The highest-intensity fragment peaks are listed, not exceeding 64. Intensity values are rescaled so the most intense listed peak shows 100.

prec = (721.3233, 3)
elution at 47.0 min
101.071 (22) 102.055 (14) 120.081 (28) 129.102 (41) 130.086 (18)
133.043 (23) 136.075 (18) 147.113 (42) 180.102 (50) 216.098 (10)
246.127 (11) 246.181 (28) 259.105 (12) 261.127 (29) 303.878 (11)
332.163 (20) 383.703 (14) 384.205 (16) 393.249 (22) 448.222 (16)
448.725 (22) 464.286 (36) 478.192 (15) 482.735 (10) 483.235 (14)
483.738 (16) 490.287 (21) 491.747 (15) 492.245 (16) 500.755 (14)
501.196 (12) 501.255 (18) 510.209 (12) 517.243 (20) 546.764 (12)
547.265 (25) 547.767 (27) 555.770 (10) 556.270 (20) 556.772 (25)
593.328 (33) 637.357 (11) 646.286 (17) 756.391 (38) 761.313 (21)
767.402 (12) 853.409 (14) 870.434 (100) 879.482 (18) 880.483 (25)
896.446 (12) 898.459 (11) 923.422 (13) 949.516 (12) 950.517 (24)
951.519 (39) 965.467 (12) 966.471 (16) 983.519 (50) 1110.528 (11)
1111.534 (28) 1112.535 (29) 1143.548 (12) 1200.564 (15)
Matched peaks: 147.113 y1 | 246.181 y2 | 393.249 y3 | 464.286 y4 | 593.328 y5 | 756.391 y6 | 870.434 y7 | 983.519 y8 | 1143.548 y9 | 1200.564 y10 | 261.127 b2 | 332.163 b3 | 517.243 b5 | 646.286 b6 | 761.313 b7 | 129.102 y1-H2O | 130.086 y1-NH3 | 853.409 y7-NH3 | 259.105 internal-SNG | 478.192 internal-NYEA | 101.071 immonium Q | 102.055 immonium E | 120.081 immonium F | 133.043 immonium C(cam) | 136.075 immonium Y
Best match: LM[Oxidation]AGQEDSNGC[Carbamidomethyl]INYEAFVK, firm
Theoretical neutral mass: 2160.9456 Da | Matched intensity: 50% | Bonds covered: 15 of 18

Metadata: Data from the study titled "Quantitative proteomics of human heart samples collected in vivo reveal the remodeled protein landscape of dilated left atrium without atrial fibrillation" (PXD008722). Material from Homo sapiens was analysed. Sample conditions: material: right atrium biopsy; clinical group: mitral valve regurgitation; fraction: 1. Enzymatic digestion was performed using trypsin. Tandem mass spectra were obtained on Q Exactive by means of HCD fragmentation.